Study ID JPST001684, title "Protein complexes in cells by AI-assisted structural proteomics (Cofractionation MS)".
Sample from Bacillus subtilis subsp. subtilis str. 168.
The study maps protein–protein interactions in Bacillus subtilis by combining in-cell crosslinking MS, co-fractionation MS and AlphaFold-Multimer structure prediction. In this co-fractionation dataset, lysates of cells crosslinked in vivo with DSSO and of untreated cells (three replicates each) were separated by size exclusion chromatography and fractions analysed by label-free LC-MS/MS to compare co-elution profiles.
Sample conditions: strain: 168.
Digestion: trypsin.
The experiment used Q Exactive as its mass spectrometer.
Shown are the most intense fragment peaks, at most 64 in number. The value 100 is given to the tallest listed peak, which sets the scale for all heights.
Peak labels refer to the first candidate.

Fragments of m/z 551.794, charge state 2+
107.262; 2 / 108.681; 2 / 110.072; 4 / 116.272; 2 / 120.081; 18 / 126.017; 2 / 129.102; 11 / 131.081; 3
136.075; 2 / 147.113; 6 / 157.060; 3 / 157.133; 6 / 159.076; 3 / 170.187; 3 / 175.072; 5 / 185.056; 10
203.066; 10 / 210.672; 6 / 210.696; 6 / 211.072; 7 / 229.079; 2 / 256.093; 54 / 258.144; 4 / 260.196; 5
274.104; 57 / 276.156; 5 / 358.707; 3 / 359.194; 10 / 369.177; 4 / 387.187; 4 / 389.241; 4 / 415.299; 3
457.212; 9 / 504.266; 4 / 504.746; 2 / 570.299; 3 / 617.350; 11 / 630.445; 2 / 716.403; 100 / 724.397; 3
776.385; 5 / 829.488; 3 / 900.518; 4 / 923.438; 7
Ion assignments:
- y1 +K, 147.11
- y2 +L, 260.20
- y6, 716.40
- y6^2, 358.71
- y7 +I, 829.49
- y8 +A, 900.52
- b2 +N[Deamidated]S, 203.07
- b3 +A, 274.10
- b4 +I, 387.19
- y1-H2O, 129.10
- b2-H2O, 185.06
- b3-H2O, 256.09
- b4-H2O, 369.18
- a2, 175.07
- a4, 359.19
- internal-SA-CO, 131.08
- internal-SA, 159.08
- internal-PMLD, 457.21
- internal-PMLDL, 570.30
Proposed sequence: N[Deamidated]SAIPMLDLK
Probability correct: 0.98
PTMs: deamidation on N1
Theoretical neutral mass: 1101.5740 Da
Intensity explained: 72%
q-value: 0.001
Protein: 2,3,4,5-tetrahydropyridine-2,6-dicarboxylate N-acetyltransferase (dapH, O34981)
Position in protein: 79-88
Neutral mass: 1101.573 Da
Order not fixed by the main ion series: N1-S2, P5-D8